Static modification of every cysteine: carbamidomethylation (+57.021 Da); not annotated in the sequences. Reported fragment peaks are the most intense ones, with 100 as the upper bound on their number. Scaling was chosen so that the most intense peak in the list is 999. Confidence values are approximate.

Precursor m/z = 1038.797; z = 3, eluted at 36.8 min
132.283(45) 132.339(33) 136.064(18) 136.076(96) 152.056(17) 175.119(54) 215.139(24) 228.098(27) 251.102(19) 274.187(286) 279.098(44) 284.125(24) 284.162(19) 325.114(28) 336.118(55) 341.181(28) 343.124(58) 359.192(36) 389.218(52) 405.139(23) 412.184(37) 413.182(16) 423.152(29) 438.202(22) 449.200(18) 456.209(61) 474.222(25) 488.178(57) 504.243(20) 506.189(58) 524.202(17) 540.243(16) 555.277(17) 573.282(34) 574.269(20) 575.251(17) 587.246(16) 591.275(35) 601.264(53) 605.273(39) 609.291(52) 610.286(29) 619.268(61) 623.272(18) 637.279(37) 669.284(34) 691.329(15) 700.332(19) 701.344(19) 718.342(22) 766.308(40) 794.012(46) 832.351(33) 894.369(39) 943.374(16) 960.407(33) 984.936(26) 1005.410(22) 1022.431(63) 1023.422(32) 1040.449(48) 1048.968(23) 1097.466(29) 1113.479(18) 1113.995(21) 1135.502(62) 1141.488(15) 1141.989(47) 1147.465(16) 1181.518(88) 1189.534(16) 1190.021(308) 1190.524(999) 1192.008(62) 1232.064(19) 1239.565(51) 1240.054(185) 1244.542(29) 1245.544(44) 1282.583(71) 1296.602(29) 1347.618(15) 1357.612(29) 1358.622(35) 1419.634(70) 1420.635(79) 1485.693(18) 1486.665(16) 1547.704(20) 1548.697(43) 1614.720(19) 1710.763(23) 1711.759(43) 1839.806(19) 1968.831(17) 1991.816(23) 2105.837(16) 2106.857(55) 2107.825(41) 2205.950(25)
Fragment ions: y20²⁺ (1190.021) | y2 (274.187) | immonium Y (136.076) | y20-NH3²⁺ (1181.518) | y11+i (1420.635) | y10 (1282.583) | y11 (1419.634) | y8 (1022.431) | y9 (1135.502) | b6-H2O (619.268) | b5-H2O (506.189) | b3 (336.118) | y1 (175.119) | a6 (609.291) | y3 (389.218) | y21²⁺ (1239.565) | b2 (279.098) | y13+i (1711.759) | y7 (894.369) | b6 (637.279) | int PGEQ (412.184) | int GSTI (359.192) | b4 (423.152) | int PGE (284.125) | b4-H2O (405.139) | y13 (1710.763) | b7-H2O (718.342) | y8-NH3 (1005.410) | y4 (504.243) | y12 (1547.704) | a2 (251.102) | y14 (1839.806) | b5 (524.202) | int PGEQGA (540.243) | y19²⁺ (1141.488)
Possible identities:
1. YDGSTIVPGEQGAEYQHFIQQ(+0.98)CTDDVR (leaning, 70%)

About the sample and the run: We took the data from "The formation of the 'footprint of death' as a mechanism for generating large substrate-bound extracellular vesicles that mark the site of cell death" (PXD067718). Species: Homo sapiens. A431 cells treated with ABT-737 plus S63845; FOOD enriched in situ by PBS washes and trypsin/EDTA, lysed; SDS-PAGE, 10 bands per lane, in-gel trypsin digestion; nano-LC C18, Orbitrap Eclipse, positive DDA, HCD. Recorded for this sample: strain: A431; treatment: BH3-mimetic cocktail (ABT-737 plus S63845); dose: 2.5 µM ABT-737, 0.5 µM S63845. The protein sample was treated with trypsin for digestion. Instrument: Orbitrap Eclipse; fragmentation: HCD.